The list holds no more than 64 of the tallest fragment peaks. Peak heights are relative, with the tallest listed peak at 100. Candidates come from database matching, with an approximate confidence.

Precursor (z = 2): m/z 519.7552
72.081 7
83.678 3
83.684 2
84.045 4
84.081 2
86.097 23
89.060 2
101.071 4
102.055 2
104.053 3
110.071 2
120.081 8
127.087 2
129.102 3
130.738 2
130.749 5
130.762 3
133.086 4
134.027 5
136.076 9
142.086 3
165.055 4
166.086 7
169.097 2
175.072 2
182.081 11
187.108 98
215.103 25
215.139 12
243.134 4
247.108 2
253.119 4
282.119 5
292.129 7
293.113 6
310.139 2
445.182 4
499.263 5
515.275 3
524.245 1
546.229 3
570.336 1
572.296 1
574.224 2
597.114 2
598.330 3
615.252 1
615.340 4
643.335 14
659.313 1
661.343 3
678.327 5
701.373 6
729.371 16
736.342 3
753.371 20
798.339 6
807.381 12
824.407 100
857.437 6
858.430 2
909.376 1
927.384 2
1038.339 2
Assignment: DVAGRVMQY
Match confidence: near certain
Precursor mass error: -0.5 ppm; Cleavages seen: 6 of 8; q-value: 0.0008; Measured neutral mass: 1037.496 Da
Identified fragments: 824.41 is y7, 187.11 is a2, 215.10 is b2, 753.37 is y6, 729.37 is b7, 807.38 is y7-NH3, 182.08 is y1, 136.08 is Imm-Y, 292.13 is y2-H2O, 72.08 is Imm-V, 701.37 is a7, 857.44 is b8, 293.11 is y2-NH3, 499.26 is b5, 101.07 is Imm-Q, 84.05 is Imm-Q-NH3, 736.34 is y6-NH3, 598.33 is b6, 515.28 is int(RVMQ), 104.05 is Imm-M, 310.14 is y2, 570.34 is a6

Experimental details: The sample analysed here came from Homo sapiens. Which protease was used? None; the peptides were measured undigested. Instrument for these spectra: Q Exactive HF.